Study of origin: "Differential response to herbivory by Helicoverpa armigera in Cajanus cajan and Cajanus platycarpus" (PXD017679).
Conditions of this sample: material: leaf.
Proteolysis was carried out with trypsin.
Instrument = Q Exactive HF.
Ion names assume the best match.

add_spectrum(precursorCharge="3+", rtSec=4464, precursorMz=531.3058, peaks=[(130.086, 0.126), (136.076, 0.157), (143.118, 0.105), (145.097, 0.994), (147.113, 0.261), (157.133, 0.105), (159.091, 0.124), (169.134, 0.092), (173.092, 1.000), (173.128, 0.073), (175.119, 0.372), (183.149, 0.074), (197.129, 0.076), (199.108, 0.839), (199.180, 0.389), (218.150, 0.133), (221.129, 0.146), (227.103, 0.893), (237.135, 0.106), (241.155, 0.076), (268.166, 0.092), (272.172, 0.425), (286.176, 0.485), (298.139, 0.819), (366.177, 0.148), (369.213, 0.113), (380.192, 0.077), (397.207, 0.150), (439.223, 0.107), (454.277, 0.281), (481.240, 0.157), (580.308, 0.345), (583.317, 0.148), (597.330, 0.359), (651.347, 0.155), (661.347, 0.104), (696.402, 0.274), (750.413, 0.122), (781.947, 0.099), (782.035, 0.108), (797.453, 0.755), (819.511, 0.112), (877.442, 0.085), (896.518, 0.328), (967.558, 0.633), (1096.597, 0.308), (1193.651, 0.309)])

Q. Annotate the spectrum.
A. [(130.086, "y1-NH3"), (145.097, "a2"), (147.113, "y1"), (173.092, "b2"), (199.108, "internal PE-CO"), (218.150, "y2"), (227.103, "internal PE"), (237.135, "internal HV"), (268.166, "b3-H2O"), (286.176, "b3"), (298.139, "internal PEA"), (366.177, "internal EHV"), (380.192, "internal LEH"), (397.207, "internal PEAV"), (454.277, "y4"), (481.240, "internal TLEH"), (583.317, "y5"), (597.330, "y11 2+"), (797.453, "y7"), (967.558, "y9"), (1096.597, "y10"), (1193.651, "y11")]

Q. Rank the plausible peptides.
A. TAIIPEAVTLEHVAK
Chance of being right: 99%

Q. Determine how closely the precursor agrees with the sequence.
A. The expected m/z is 531.3066, making the error -1.6 ppm.

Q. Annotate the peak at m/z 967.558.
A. m/z 967.558 corresponds to y9, i.e. the last 9 residues (AVTLEHVAK), charge 1+.

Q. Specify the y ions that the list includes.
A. y1, y2, y4, y5, y7, y9, y10 and y11.